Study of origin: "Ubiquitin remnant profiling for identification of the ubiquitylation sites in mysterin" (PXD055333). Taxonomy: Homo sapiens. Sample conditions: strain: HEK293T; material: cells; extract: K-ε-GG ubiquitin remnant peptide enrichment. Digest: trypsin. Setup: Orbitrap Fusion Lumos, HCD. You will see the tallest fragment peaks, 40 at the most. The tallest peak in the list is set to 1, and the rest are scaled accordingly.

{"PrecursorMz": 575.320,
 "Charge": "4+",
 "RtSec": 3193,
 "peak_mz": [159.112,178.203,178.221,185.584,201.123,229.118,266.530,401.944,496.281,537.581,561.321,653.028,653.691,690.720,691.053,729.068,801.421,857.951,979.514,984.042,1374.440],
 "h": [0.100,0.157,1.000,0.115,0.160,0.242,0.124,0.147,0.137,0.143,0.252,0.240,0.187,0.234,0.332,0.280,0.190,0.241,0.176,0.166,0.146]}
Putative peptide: LDIK[GG]LDSEDKDKEGKPLLK
Match confidence: 0.75
Alternatives: another sequence or form (confidence 0.25)
Observed mass: 2297.251 Da
Fragment matches: y13^3 at 496.281 | y14^2 at 801.421 | y15^2 at 857.951 | y16^3 at 653.028 | y17^3 at 690.720 | y18^3 at 729.068 | b2 at 229.118 | a2 at 201.123 | y17^3 iso1 at 691.053